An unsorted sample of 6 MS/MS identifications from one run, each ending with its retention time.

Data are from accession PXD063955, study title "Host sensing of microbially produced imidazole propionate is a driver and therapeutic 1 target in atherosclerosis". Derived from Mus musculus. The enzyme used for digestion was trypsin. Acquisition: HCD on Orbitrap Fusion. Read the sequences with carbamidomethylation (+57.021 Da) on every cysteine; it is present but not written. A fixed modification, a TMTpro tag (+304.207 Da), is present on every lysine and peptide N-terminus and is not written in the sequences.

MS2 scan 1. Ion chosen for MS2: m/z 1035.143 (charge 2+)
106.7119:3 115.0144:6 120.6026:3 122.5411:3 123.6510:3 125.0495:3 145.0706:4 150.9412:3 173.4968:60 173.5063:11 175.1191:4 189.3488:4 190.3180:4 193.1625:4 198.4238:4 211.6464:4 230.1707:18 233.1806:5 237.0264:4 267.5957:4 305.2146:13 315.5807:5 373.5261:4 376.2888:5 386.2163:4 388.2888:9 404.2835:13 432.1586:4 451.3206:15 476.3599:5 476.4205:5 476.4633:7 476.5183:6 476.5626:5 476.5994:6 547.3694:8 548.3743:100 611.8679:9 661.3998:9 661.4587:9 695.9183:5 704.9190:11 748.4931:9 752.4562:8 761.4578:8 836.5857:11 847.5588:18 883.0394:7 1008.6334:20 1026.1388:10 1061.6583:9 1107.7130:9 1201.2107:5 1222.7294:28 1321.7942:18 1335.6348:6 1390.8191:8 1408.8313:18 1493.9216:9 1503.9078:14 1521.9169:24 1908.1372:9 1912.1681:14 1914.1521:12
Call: VKGDVDVSLPK - confident, 99%
Ion assignments: 451.3206: y1, 548.3743: y2, 661.4587: y3, 748.4931: y4, 847.5588: y5, 1061.6583: y7, 404.2835: b1, 836.5857: b2, 1008.6334: b4, 1107.7130: b5, 1222.7294: b6, 611.8679: b6++, 1321.7942: b7, 661.3998: b7++, 1408.8313: b8, 704.9190: b8++, 1521.9169: b9, 761.4578: b9++, 1390.8191: b8-H2O, 695.9183: b8-H2O++, 1503.9078: b9-H2O, 752.4562: b9-H2O++, 376.2888: a1, 1493.9216: a9, 1026.1388: precursor-H2O++, 305.2146: tag ion
Recorded at 122.8 min

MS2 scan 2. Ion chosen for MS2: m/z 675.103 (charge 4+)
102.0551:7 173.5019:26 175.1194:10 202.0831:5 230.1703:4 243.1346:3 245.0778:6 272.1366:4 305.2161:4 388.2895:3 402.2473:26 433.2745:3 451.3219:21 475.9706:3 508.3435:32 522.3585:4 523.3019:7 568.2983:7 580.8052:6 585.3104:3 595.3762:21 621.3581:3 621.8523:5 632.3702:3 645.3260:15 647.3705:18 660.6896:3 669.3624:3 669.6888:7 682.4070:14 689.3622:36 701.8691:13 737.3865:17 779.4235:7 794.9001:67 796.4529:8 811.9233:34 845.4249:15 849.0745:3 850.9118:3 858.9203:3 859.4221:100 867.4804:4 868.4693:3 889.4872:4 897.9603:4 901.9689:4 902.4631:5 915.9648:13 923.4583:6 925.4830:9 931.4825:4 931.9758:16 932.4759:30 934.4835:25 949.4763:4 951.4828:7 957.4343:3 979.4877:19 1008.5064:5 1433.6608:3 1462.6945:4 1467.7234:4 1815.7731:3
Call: QAQQERDELADEIANSSGK - confident, 99%
Ion assignments: 451.3219: y1, 508.3435: y2, 595.3762: y3, 682.4070: y4, 796.4529: y5, 433.2745: b1, 632.3702: b3, 580.8052: b7++, 645.3260: b8++, 701.8691: b9++, 737.3865: b10++, 794.9001: b11++, 859.4221: b12++, 915.9648: b13++, 951.4828: b14++, 1008.5064: b15++, 779.4235: y5-NH3, 850.9118: b12-NH3++, 202.0831: internal NS, 243.1346: internal EL, 245.0778: internal DE, 272.1366: internal RD, 102.0551: imm(E), 305.2161: tag ion
Recorded at 99.8 min

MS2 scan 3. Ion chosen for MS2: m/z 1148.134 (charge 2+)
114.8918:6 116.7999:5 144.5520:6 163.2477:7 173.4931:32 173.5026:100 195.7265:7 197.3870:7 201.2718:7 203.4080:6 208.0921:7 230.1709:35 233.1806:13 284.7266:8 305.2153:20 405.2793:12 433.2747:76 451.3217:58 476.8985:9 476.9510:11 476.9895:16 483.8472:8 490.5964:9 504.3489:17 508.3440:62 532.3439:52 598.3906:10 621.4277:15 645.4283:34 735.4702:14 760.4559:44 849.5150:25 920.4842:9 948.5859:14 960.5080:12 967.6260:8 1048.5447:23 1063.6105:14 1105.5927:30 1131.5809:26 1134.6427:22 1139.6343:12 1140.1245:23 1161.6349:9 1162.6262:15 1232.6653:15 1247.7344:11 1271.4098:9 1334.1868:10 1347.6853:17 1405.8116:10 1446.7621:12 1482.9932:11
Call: QVIDCQLADVNNLGK - confident, 99%
Ion assignments: 451.3217: y1, 508.3440: y2, 621.4277: y3, 735.4702: y4, 849.5150: y5, 948.5859: y6, 1063.6105: y7, 1134.6427: y8, 1247.7344: y9, 433.2747: b1, 532.3439: b2, 645.4283: b3, 760.4559: b4, 920.4842: b5, 1048.5447: b6, 1161.6349: b7, 1232.6653: b8, 1347.6853: b9, 1446.7621: b10, 405.2793: a1, 504.3489: a2, 1139.6343: precursor-NH3++, 305.2153: tag ion
Recorded at 181.4 min

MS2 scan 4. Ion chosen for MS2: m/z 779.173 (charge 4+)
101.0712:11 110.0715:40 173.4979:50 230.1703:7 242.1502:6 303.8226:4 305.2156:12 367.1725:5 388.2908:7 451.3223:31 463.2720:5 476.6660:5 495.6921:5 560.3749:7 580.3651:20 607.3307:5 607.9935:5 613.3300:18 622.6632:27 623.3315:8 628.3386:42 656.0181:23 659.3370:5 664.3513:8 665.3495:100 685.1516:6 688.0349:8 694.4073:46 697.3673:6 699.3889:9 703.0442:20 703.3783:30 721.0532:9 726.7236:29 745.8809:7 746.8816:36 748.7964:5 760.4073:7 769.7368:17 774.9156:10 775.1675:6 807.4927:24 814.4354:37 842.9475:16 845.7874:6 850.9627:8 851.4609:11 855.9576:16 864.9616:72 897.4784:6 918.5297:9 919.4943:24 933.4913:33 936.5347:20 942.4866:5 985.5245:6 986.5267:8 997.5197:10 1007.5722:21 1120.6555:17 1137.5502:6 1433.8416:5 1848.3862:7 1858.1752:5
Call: EETPGQRPVVTETHQLAELNEK - confident, 99%
Ion assignments: 451.3223: y1, 580.3651: y2, 694.4073: y3, 807.4927: y4, 936.5347: y5, 1007.5722: y6, 1120.6555: y7, 664.3513: b3, 699.3889: b10++, 814.4354: b12++, 864.9616: b13++, 933.4913: b14++, 622.6632: b14+++, 997.5197: b15++, 665.3495: b15+++, 703.0442: b16+++, 726.7236: b17+++, 769.7368: b18+++, 918.5297: y5-H2O, 855.9576: b13-H2O++, 774.9156: precursor-NH3++++, 242.1502: internal QL, 367.1725: internal THQ, 101.0712: imm(Q), 110.0715: imm(H), 305.2156: tag ion, 703.3783: b16+++ 13C, 775.1675: precursor-NH3++++ 13C
Recorded at 86.7 min

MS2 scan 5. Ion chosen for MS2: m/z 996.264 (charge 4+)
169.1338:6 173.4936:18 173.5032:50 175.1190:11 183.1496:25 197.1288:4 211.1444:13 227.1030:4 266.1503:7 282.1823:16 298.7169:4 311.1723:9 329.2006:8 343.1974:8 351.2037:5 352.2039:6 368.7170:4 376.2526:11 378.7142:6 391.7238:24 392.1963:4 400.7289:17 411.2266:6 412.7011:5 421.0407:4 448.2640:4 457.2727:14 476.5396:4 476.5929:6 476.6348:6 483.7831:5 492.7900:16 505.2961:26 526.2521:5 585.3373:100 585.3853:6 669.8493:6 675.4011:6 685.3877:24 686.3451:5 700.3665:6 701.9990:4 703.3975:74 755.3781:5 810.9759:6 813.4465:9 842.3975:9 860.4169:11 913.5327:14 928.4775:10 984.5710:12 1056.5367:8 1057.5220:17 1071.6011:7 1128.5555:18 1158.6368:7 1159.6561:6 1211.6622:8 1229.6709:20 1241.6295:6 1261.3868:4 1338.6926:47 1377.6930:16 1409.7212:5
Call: AEPTPLASSAPPAGSLYSSPVNSSAPLAEDIDPELAR - confident, 99%
Ion assignments: 175.1190: y1, 585.3373: y5, 700.3665: y6, 813.4465: y7, 928.4775: y8, 1057.5220: y9, 1128.5555: y10, 1241.6295: y11, 1338.6926: y12, 669.8493: y12++, 1409.7212: y13, 376.2526: b1, 505.2961: b2, 703.3975: b4, 913.5327: b6, 984.5710: b7, 1071.6011: b8, 1158.6368: b9, 1229.6709: b10, 685.3877: b4-H2O, 1211.6622: b10-H2O, 675.4011: a4, 169.1338: internal PV-CO, 183.1496: internal PL-CO, 197.1288: internal PV, 211.1444: internal PL, 227.1030: internal EP, 266.1503: internal APP, 282.1823: internal PLA, 311.1723: internal PVN, 411.2266: internal PLAE, 526.2521: internal PLAED
Recorded at 279.7 min

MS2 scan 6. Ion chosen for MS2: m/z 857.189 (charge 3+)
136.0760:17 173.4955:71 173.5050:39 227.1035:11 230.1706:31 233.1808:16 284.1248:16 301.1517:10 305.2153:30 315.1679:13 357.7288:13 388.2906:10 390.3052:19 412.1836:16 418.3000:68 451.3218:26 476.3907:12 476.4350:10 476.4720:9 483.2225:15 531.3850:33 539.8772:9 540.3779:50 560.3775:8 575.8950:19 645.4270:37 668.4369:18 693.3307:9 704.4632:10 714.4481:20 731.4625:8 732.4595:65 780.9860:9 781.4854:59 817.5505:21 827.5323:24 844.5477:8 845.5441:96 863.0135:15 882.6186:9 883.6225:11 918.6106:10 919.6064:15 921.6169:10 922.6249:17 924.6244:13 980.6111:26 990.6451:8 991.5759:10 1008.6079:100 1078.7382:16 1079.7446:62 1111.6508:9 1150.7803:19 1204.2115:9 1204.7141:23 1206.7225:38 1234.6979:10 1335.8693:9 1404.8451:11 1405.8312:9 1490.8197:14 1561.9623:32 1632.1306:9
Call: LINSLYPEGQAPVKK - confident, 99%
Ion assignments: 451.3218: y1, 883.6225: y2, 1079.7446: y4, 540.3779: y4++, 1150.7803: y5, 575.8950: y5++, 1335.8693: y7, 668.4369: y7++, 1561.9623: y9, 781.4854: y9++, 863.0135: y10++, 418.3000: b1, 531.3850: b2, 645.4270: b3, 732.4595: b4, 845.5441: b5, 1008.6079: b6, 1234.6979: b8, 1490.8197: b11, 714.4481: b4-H2O, 827.5323: b5-H2O, 991.5759: b6-NH3, 390.3052: a1, 704.4632: a4, 817.5505: a5, 980.6111: a6, 227.1035: internal PE, 284.1248: internal PEG, 315.1679: internal INS, 412.1836: internal PEGQ, 483.2225: internal PEGQA, 136.0760: imm(Y), 305.2153: tag ion
Recorded at 159.8 min